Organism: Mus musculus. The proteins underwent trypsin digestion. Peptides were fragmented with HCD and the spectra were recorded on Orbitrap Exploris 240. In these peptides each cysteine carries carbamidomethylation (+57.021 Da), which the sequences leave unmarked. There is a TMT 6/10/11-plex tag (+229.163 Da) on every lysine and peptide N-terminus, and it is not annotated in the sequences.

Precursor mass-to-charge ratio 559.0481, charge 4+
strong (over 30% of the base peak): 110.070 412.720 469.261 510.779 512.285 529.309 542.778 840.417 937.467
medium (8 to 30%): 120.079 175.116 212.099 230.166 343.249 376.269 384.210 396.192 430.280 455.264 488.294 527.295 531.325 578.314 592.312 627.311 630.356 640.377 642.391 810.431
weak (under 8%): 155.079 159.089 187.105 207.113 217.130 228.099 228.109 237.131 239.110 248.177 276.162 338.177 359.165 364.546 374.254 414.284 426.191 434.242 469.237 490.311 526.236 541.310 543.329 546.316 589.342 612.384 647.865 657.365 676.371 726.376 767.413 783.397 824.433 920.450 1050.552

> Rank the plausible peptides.
TIDAHGLM[Oxidation]VLPGGVDVHTR, probability 98%

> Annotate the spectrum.
175.116  y(1)+
276.162  y(2)+
207.113  y(3)++
512.285  y(4)+
627.311  y(5)+
726.376  y(6)+
783.397  y(7)+
840.417  y(8)+
937.467  y(9)+
469.237  y(9)++
1050.552  y(10)+
630.356  b(4)+
767.413  b(5)+
384.210  b(5)++
824.433  b(6)+
412.720  b(6)++
469.261  b(7)++
542.778  b(8)++
592.312  b(9)++
396.192  y(3)-NH3+
920.450  y(9)-NH3+
541.310  b(3)-H2O+
531.325  a(3)+
155.079  int PG
212.099  int PGG
237.131  int VH
239.110  int HT
338.177  int VHT
426.191  int PGGVD
110.070  H immonium
230.166  whole tag

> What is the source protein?
Dihydropyrimidinase-related protein 4 (Dpysl4, O35098), residues 57 to 75.